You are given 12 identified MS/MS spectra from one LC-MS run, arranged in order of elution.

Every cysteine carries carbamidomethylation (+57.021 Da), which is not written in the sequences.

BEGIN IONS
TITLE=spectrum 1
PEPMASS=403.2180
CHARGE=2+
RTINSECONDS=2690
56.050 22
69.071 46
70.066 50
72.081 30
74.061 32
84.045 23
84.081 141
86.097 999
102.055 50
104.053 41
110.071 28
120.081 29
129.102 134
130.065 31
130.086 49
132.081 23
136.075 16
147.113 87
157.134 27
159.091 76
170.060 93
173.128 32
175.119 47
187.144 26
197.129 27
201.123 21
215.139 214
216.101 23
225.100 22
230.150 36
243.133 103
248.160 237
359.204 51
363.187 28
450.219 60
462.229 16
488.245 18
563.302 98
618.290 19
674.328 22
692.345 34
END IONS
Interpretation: IELSDTK - 99%
Error: -1.8 ppm
Stretches of unproven order: none
Annotation: imm. T 74.061, imm. E-H2O 84.045, imm. K-NH3 84.081, imm. L/I 86.097, imm. E 102.055, y_1-H2O 129.102, y_1-NH3 130.086, y_1 147.113, LS-CO internal 173.128, LS internal 201.123, a_2 215.139, y_2-H2O 230.150, b_2 243.133, y_2 248.160, y_3 363.187, y_4 450.219, y_5 563.302, y_6-H2O 674.328, y_6 692.345

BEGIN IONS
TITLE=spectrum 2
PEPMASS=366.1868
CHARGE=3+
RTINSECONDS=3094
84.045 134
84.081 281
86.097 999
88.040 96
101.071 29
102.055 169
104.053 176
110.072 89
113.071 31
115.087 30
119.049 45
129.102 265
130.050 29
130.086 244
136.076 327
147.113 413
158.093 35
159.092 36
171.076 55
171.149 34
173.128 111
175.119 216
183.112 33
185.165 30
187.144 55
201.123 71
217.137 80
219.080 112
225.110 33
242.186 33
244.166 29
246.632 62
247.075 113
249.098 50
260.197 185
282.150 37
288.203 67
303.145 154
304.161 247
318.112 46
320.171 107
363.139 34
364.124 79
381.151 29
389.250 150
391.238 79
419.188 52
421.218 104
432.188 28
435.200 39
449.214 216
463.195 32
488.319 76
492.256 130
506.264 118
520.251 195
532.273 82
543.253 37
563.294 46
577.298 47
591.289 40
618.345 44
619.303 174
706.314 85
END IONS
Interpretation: YREAADMIK - 99%
Error: +0.3 ppm
Stretches of unproven order: Y1-R2
Annotation: imm. E-H2O 84.045, imm. K-NH3 84.081, imm. L/I 86.097, imm. D 88.040, imm. E 102.055, imm. M 104.053, y_1-H2O 129.102, y_1-NH3 130.086, imm. Y 136.076, y_1 147.113, DM-CO internal 219.080, b_3(2+) 225.110, y_2-H2O 242.186, DM internal 247.075, y_2 260.197, b_2-NH3 303.145, ADM internal 318.112, b_2 320.171, y_3 391.238, a_3 421.218, b_3-NH3 432.188, b_3 449.214, a_4 492.256, y_4 506.264, b_4 520.251, a_5 563.294, y_5 577.298, b_5 591.289, b_6 706.314

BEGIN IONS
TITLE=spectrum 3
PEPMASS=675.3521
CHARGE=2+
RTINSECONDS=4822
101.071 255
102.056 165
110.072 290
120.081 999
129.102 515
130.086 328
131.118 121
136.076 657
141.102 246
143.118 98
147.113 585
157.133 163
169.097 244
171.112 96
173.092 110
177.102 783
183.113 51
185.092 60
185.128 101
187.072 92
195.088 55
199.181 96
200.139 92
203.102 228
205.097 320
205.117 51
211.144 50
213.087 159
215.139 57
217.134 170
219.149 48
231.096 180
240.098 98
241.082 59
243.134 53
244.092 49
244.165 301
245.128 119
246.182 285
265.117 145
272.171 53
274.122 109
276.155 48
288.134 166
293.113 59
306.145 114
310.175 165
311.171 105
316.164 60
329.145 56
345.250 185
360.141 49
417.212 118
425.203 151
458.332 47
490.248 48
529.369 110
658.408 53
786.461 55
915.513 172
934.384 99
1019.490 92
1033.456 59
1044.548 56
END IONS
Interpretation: GFTEEQEALVVK - 99%
Error: +1.6 ppm
Stretches of unproven order: G1-F2
Annotation: imm. Q 101.071, imm. E 102.056, imm. F 120.081, y_1-H2O 129.102, y_1-NH3 130.086, y_1 147.113, a_2 177.102, b_2 205.097, y_2 246.182, b_3-H2O 288.134, b_3 306.145, QEA internal 329.145, y_3 345.250, TEE internal 360.141, y_4 458.332, y_5 529.369, y_6 658.408, y_7 786.461, y_8 915.513, y_9 1044.548

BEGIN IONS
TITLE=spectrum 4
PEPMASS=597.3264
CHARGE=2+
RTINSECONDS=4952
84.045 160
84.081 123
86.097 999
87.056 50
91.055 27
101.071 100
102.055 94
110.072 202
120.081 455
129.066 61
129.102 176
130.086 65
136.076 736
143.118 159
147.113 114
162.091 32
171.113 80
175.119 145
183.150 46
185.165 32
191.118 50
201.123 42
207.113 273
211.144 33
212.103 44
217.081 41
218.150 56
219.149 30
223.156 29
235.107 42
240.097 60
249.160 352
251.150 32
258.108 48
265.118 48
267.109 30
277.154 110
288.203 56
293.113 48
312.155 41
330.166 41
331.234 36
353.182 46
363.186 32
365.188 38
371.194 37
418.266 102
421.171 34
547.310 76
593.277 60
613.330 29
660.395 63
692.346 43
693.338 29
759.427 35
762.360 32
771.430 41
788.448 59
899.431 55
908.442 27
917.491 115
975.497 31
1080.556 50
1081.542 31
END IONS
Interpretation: IYEQIESLAK - 99%
Error: +3.6 ppm
Protein's organism: Glycine max
Stretches of unproven order: none
Annotation: imm. E-H2O 84.045, imm. K-NH3 84.081, imm. L/I 86.097, imm. Q 101.071, imm. E 102.055, y_1-H2O 129.102, y_1-NH3 130.086, imm. Y 136.076, y_1 147.113, y_2-NH3 201.123, ES internal 217.081, y_2 218.150, EQ-H2O internal 240.097, a_2 249.160, EQ internal 258.108, YE-CO internal 265.118, b_2 277.154, YE internal 293.113, IES-H2O internal 312.155, IES internal 330.166, y_3 331.234, EQI-H2O internal 353.182, EQI internal 371.194, y_4 418.266, YEQ internal 421.171, y_5 547.310, y_6 660.395, y_7-NH3 771.430, y_7 788.448, y_8 917.491, y_9 1080.556

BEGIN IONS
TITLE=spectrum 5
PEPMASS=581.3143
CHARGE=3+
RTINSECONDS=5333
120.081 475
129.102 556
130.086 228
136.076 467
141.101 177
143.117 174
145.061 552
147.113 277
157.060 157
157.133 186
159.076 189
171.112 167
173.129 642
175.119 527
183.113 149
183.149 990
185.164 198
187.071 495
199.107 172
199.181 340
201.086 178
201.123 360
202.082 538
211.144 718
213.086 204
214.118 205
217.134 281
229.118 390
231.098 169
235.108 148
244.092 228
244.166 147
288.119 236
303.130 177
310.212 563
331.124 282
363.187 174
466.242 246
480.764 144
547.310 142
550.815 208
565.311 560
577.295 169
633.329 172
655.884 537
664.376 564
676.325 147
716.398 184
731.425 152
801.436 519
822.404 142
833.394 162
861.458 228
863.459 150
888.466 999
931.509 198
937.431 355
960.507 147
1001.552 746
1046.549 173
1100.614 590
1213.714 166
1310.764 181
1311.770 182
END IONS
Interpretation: SGGETPIVLSHVVYQR - 99%
Error: +3.0 ppm
Protein's organism: Glycine max
Stretches of unproven order: S1-G2, Y14-Q15
Annotation: imm. Y 136.076, b_2 145.061, y_1 175.119, b_3 202.082, GGE internal 244.092, GET internal 288.119, a_4 303.130, PIV internal 310.212, b_4 331.124, y_3 466.242, y_9(2+) 550.815, y_4 565.311, y_11(2+) 655.884, y_5 664.376, y_6 801.436, y_7 888.466, y_8 1001.552, y_9 1100.614, y_10 1213.714, y_11 1310.764, y_11+i 1311.770

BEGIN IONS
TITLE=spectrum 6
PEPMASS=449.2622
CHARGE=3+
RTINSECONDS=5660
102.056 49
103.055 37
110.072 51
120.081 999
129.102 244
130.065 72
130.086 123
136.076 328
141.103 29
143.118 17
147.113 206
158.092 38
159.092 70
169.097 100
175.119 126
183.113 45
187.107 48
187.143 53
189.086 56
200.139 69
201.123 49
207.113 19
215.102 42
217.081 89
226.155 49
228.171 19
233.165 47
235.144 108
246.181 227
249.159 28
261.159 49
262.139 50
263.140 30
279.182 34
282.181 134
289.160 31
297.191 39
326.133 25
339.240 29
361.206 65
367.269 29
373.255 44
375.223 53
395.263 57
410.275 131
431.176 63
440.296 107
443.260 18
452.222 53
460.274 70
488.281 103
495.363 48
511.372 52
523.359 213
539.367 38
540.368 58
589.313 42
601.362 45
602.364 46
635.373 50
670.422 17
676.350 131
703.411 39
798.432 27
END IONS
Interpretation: KPALLFSEVDVK - 99%
Error: -0.4 ppm
Stretches of unproven order: K1-P2
Annotation: imm. E 102.056, imm. F 120.081, y_1-H2O 129.102, y_1-NH3 130.086, PA-CO internal 141.103, y_1 147.113, PA internal 169.097, VD-CO internal 187.107, SE-CO internal 189.086, VD internal 215.102, SE internal 217.081, b_2 226.155, y_2-H2O 228.171, LF-CO internal 233.165, y_2 246.181, LF internal 261.159, b_3-H2O 279.182, PAL internal 282.181, b_3 297.191, y_3 361.206, PALL internal 395.263, b_4 410.275, SEVD internal 431.176, precursor-H2O(3+) 443.260, y_4 460.274, a_5 495.363, b_5 523.359, y_5 589.313, b_6 670.422, y_6 676.350
Probable co-eluting peptide: RLLGVTTLDVVR [z=3] - y_1 175.119, y_3 373.255, b_4 440.296, y_4 488.281, b_5 539.367, y_5 601.362

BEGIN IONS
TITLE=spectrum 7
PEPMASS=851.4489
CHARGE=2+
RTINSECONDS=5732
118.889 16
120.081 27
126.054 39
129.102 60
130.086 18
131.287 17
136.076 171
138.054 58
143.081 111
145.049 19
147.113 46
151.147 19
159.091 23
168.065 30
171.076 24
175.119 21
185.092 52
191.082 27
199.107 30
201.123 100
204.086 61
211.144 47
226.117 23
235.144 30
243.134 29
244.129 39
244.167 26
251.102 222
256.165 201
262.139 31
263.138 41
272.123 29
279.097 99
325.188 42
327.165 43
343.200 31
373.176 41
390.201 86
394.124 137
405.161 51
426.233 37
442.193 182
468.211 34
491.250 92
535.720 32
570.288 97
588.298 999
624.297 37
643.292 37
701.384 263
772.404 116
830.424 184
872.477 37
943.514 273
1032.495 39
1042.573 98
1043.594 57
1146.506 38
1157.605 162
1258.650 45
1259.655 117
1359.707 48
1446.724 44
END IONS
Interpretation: AALSTTDVIELPTQDK - 99%
Error: +0.0 ppm
Protein's organism: Glycine max
Stretches of unproven order: none
Annotation: y_1-H2O 129.102, y_1-NH3 130.086, b_2 143.081, y_1 147.113, PT internal 199.107, LS internal 201.123, LP internal 211.144, IE internal 243.134, y_2-H2O 244.129, b_3 256.165, y_2 262.139, b_4-H2O 325.188, PTQ internal 327.165, b_4 343.200, y_3-NH3 373.176, y_3 390.201, STTD internal 405.161, b_5-H2O 426.233, PTQD internal 442.193, y_4 491.250, y_5-H2O 570.288, y_5 588.298, y_6 701.384, y_7 830.424, b_9 872.477, y_8 943.514, y_9 1042.573, y_10 1157.605, y_11 1258.650, y_12 1359.707, y_13 1446.724

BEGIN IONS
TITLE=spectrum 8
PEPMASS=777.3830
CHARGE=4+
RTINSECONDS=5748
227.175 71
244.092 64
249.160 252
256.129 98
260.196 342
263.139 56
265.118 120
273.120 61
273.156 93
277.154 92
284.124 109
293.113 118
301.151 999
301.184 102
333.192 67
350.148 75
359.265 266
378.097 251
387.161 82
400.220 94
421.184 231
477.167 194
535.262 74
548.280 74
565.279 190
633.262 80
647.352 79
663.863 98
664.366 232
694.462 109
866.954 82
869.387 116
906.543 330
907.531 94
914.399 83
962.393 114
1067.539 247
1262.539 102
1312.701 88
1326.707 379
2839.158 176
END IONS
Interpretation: SNVVDDM(ox)VNSNAILYEPGEHPDHVVVIK - 90%
Error: -1.6 ppm
Stretches of unproven order: S1-V3, D5-A12, I13-E16, P17-H20, P21-D22, H23-V25, I27-K28
Annotation: IL internal 227.175, LY-CO internal 249.160, y_2 260.196, YE-CO internal 265.118, SNA internal 273.120, a_3 273.156, LY internal 277.154, b_3-NH3 284.124, YE internal 293.113, b_3 301.151, HPD internal 350.148, y_3 359.265, DDM(ox) internal 378.097, NSNA internal 387.161, b_4 400.220, PGEH internal 421.184, VDDM(ox) internal 477.167, PDHVV internal 548.280, PGEHPD internal 633.262, PDHVVV internal 647.352, y_12(2+) 663.863, y_6 694.462, y_8 906.543, b_12 1262.539, y_12 1326.707

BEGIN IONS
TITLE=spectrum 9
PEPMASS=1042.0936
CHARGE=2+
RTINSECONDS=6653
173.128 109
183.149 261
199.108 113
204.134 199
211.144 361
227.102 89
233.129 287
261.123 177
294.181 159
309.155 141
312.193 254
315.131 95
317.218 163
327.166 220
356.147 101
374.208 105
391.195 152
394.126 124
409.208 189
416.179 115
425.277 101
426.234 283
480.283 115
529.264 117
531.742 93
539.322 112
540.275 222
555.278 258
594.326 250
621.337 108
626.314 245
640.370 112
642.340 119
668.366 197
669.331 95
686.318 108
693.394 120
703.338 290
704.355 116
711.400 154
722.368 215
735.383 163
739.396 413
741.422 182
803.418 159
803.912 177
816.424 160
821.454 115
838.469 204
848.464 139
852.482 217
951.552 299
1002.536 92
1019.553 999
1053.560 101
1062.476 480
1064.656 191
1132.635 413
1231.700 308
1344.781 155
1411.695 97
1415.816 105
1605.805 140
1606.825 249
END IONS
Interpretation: LPLTNEAIVIPTQVNYIGK - 95%
Error: +0.1 ppm
Protein's organism: Glycine max
Stretches of unproven order: L1-P2, L3-T4, P11-T12, G18-K19
Annotation: a_2 183.149, PT internal 199.108, y_2 204.134, b_2 211.144, PLT-H2O internal 294.181, PTQ-H2O internal 309.155, PLT internal 312.193, NEA internal 315.131, y_3 317.218, PTQ internal 327.166, TNEA internal 416.179, b_4 425.277, PLTN internal 426.234, y_4 480.283, b_5 539.322, PTQVN internal 540.275, PLTNE internal 555.278, y_5 594.326, PLTNEA internal 626.314, a_6 640.370, b_6 668.366, y_6 693.394, PTQVNY internal 703.338, a_7 711.400, b_7-NH3 722.368, b_7 739.396, y_7 821.454, b_8 852.482, b_9 951.552, y_9-NH3 1002.536, y_9 1019.553, y_10 1132.635, y_11 1231.700, y_12 1344.781, y_13 1415.816

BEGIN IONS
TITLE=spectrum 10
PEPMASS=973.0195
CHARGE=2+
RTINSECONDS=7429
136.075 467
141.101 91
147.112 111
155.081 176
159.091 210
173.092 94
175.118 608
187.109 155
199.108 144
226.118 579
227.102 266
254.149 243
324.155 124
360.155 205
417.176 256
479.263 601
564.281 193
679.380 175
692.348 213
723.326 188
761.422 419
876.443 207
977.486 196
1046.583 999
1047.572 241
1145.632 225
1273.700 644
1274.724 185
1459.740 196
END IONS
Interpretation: ALGPFDAGAVGALIQGQGFR - 90%
Error: +1.4 ppm
Stretches of unproven order: A1-F5, D6-A7, G8-A9, G11-I14, G16-F19
Annotation: y_1 175.118, PFD internal 360.155, GPFD internal 417.176, y_5 564.281, y_6 692.348, y_10 1046.583, y_11 1145.632, y_13 1273.700, y_15 1459.740

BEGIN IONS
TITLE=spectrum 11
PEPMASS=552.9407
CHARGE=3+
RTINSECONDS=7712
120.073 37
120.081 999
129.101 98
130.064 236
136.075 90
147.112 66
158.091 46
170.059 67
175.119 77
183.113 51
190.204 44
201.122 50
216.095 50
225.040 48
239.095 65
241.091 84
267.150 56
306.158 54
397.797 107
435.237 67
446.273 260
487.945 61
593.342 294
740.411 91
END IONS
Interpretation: TNMNVEEVFFSIAR - 90%
Error: +1.5 ppm
Stretches of unproven order: T1-N2, M3-V8, S11-A13
Annotation: imm. F 120.081, y_1-NH3 158.091, y_1 175.119, SI-H2O internal 183.113, SI internal 201.122, b_2 216.095, y_4 446.273, y_5 593.342, y_6 740.411

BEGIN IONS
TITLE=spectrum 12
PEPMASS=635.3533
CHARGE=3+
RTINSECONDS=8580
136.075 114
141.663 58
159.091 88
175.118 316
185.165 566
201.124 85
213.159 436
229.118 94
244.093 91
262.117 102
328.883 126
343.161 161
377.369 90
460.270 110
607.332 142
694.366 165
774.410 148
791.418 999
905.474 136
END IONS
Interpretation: LVVENILAFNPSFWVR - 90%
Error: +1.3 ppm
Stretches of unproven order: L1-V2, V3-N10, W14-V15
Annotation: imm. W 159.091, y_1 175.118, a_2 185.165, VE-CO internal 201.124, b_2 213.159, VE internal 229.118, EN internal 244.093, FN internal 262.117, VEN internal 343.161, y_3 460.270, y_4 607.332, y_5 694.366, y_6 791.418

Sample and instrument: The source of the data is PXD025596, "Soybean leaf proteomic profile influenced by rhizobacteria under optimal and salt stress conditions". Species of origin: Glycine max. The proteins had been digested by trypsin. Tandem mass spectra were obtained on Q Exactive HF.